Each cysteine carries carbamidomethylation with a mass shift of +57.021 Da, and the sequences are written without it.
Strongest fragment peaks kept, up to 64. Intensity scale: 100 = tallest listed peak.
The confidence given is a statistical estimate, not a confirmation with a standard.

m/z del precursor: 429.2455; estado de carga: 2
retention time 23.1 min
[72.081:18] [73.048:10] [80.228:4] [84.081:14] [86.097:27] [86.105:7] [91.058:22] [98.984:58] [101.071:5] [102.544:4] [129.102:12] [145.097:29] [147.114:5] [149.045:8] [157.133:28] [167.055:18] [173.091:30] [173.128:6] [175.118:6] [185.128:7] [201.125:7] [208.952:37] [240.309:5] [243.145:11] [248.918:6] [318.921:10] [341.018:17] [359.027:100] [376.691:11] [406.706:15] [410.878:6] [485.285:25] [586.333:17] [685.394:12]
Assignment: TAVTPVNR
Match confidence: 99%
Molecular formula: C36H64N12O12
Error: -0.3 ppm
Share of listed intensity explained: 25%
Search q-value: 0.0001
Protein match: Hydrolase (BATR1942_13555, A0ABM5M0S5)
Location: 2-9
Protein's organism: Bacillus atrophaeus
Observed mass: 856.476 Da
Order not shown by the fragments: T1-A2, P5-N7
Ions assigned: b(2) = 173.091 | a(2) = 145.097 | y(4) = 485.285 | Imm-V = 72.081 | y(5) = 586.333 | y(6) = 685.394 | y(4)^2+ = 243.145 | y(1) = 175.118

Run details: Taxon: Bacillus atrophaeus ATCC 9372. Sample details: strain: ATCC 9372; material: spores; extract: SDS-PAGE single band, trypsin digest. Digestion of the proteins employed trypsin. These spectra were measured on Q Exactive HF.